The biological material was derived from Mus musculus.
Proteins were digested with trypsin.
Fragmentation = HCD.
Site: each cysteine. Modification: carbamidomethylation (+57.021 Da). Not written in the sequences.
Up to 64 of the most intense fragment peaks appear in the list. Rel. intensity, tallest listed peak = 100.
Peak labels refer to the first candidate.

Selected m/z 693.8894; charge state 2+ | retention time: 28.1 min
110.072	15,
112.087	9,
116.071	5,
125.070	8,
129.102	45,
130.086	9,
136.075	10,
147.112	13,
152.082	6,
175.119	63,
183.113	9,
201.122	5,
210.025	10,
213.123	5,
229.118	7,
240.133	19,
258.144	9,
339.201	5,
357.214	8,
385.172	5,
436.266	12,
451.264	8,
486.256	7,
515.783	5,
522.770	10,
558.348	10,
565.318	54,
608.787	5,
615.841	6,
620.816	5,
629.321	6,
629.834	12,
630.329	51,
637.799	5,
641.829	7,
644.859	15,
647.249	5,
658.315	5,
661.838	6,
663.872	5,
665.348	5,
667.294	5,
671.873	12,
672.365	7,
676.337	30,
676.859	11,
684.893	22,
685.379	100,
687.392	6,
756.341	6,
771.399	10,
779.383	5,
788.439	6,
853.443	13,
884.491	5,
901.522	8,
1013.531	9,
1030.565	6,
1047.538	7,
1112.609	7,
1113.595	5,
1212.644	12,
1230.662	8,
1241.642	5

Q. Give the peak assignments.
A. y1 +R (175.119) | y4 +INR (558.348) | y5 +E (687.392) | y6 +T (788.439) | y7 +L (901.522) | y7++ (451.264) | y8 +E (1030.565) | y8++ (515.783) | y9++ +V (565.318) | y10++ +E (629.834) | b2 +KE (258.144) | b3 +V (357.214) | b4 +E (486.256) | y7-NH3 (884.491) | y8-NH3 (1013.531) | y9-NH3 (1112.609) | y10-NH3 (1241.642) | b2-H2O (240.133) | b3-H2O (339.201) | precursor-NH3++ (685.379) | int(EV-CO) (201.122) | int(EV) (229.118) | imm(R-NH3) (112.087)

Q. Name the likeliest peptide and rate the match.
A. KEVELTEINRR
ID confidence: high
Competing matches: none

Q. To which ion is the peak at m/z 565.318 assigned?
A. m/z 565.318 is due to y9++, that is, the last 9 residues (VELTEINRR), charge 2+.

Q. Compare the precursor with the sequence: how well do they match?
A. Computed m/z 693.8886, giving +1.1 ppm error.

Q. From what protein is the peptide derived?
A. 1-phosphatidylinositol 4,5-bisphosphate phosphodiesterase beta-3 (Plcb3, P51432), residues 1117 to 1127.

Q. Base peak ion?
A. m/z 685.379 is precursor-NH3++: the whole peptide after loss of ammonia.